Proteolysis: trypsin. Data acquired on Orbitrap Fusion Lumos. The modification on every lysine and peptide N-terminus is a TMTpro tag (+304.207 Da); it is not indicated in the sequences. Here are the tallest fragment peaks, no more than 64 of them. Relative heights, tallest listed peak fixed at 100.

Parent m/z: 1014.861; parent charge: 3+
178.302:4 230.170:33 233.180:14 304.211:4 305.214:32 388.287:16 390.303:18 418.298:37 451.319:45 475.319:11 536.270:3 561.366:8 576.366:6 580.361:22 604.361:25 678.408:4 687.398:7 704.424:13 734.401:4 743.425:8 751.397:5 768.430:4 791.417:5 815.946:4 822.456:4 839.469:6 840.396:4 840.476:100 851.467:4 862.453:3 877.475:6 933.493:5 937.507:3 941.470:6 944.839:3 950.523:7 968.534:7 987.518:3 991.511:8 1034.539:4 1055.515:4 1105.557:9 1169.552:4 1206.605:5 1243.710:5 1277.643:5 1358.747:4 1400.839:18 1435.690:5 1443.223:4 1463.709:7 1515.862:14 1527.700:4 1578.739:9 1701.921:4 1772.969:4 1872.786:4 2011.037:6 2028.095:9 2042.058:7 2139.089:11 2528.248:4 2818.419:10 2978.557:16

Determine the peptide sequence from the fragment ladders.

The precursor, m/z 1014.861 with charge state 3+, has neutral mass 3041.561 Da.

y series from the C-terminal end, starting value H2O + H+ (19.018):
y1 451.319: +432.301 = K(+304.21)
y2 580.361: +129.042 = E
y3 743.425: +163.064 = Y
y4 840.476: +97.051 = P
y5 968.534: +128.058 = Q
y6 1400.839: +432.305 = K(+304.21)
y7 1515.862: +115.023 = D
y9 1701.921: +186.059 = a gap (could be A + D, or E + G, in either order)
y10 1772.969: +71.048 = A
Interval from the last y ion to the full peptide (MH+): 1269.60 = a stretch that the mass alone does not identify

b series read N-terminus first; origin at a proton (1.007):
b1 418.298: +417.291 = L/I with the terminal +304.21
b2 475.319: +57.021 = G
b3 604.361: +129.042 = E
b4 751.397: +147.036 = M(+15.99)
b5 941.470: +190.073 = W(+3.99)
b6 1055.515: +114.045 = N
b7 1169.552: +114.037 = N
b 1527.700: +358.148 = a stretch that the mass alone does not identify

b 1169.552 plus y 1772.969 differs from the neutral mass plus two protons by 101.05 = T

The steps fix LGEM[Oxidation]W[Trp->Kynurenin]NNTA<gap 186.059>DKQPYEK, where a mass stands for residues that they leave open. Read L as L or I.

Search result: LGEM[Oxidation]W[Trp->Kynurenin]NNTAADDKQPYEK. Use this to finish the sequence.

AD accounts for the 186.059 gap (calc. 186.064).
Its calculated mass is 3041.559 Da, and the precursor gives 3041.561.

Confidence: high, 90%
Peak annotations:
mz,ion
305.214,tag ion
390.303,a1
418.298,b1
451.319,y1
475.319,b2
561.366,int(KQ)
576.366,a3
580.361,y2
604.361,b3
687.398,b4-CH4SO
734.401,int(ADDK)
743.425,y3
751.397,b4
791.417,int(DDKQ)
815.946,y8++
840.476,y4
851.467,y9++
877.475,b5-CH4SO
937.507,y11++
941.470,b5
950.523,y5-H2O
968.534,y5
991.511,b6-CH4SO
1055.515,b6
1105.557,b7-CH4SO
1169.552,b7
1206.605,b8-CH4SO
1277.643,b9-CH4SO
1400.839,y6
1463.709,b11-CH4SO
1515.862,y7
1527.700,b11
1578.739,b12-CH4SO
1701.921,y9
1772.969,y10
2011.037,b13-CH4SO
2139.089,b14-CH4SO
2528.248,b17-CH4SO